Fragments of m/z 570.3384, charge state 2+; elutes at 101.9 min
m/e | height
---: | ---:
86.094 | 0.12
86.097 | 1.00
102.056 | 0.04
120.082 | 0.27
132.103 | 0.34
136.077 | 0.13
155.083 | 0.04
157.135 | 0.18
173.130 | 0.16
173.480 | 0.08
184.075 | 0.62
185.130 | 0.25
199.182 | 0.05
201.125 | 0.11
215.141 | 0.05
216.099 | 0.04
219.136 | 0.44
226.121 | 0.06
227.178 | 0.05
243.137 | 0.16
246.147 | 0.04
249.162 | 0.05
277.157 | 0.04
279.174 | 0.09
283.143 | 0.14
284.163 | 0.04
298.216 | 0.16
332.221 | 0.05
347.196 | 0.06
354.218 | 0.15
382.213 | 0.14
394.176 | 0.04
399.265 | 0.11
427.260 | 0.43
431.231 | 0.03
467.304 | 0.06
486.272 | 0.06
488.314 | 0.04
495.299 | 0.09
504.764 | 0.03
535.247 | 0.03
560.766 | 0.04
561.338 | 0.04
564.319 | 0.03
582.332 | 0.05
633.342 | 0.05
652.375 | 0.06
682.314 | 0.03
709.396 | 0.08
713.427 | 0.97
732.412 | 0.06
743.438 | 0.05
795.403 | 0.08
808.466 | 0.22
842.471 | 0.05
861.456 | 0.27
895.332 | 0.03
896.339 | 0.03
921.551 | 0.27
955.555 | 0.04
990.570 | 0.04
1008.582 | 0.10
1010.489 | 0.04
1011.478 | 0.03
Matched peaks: Imm-L/I at 86.097, Imm-E at 102.056, y1 at 132.103, internal PG at 155.083, a2 at 157.135, b2 at 185.130, internal LL-28 at 199.182, y2-18 at 201.125, internal LE-28 at 215.141, y2 at 219.136, internal PGA at 226.121, internal LL at 227.178, internal LE at 243.137, internal PGAG at 283.143, b3 at 298.216, y3 at 332.221, internal PGAGV at 382.213, a4 at 399.265, b4 at 427.260, y5 at 488.314, internal PGAGVL at 495.299, p-18(2+) at 561.338, b7 at 652.375, b8 at 709.396, y8 at 713.427, b9 at 808.466, y9 at 842.471, b10 at 921.551, y10 at 955.555, b11-18 at 990.570, b11 at 1008.582
Candidate sequences:
#1 ALLEPGAGVLSI: very strong, 99%
Modified residues: none
Calculated monoisotopic mass: 1138.6598 Da
Mass error: +2.2 ppm
Bond coverage: 8 of 11
Source protein: MPN domain-containing protein (MPND, Q8N594)
Protein's organism: Homo sapiens
Neutral mass: 1138.662 Da
Probable second peptide in the scan: YLEEFITNI/2 at m/z 571.29, with y2 at 246.147, b2 at 277.157, y3 at 347.196, b4 at 535.247, b5 at 682.314, b6 at 795.403, b8 at 1010.489

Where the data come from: Sample species: Homo sapiens. Sample conditions: run type: fraction series; strain: SK-N-MC expressing HLA-A*02:01; material: cells; health: Ewing sarcoma; treatment: interferon gamma; dose: 100 IU/mL; time: 24 h; extract: HLA class I peptides (bb7.2 immunoprecipitation); fraction: 2. Enzyme: none (no digestion step). Data were collected with HCD fragmentation on Orbitrap Fusion.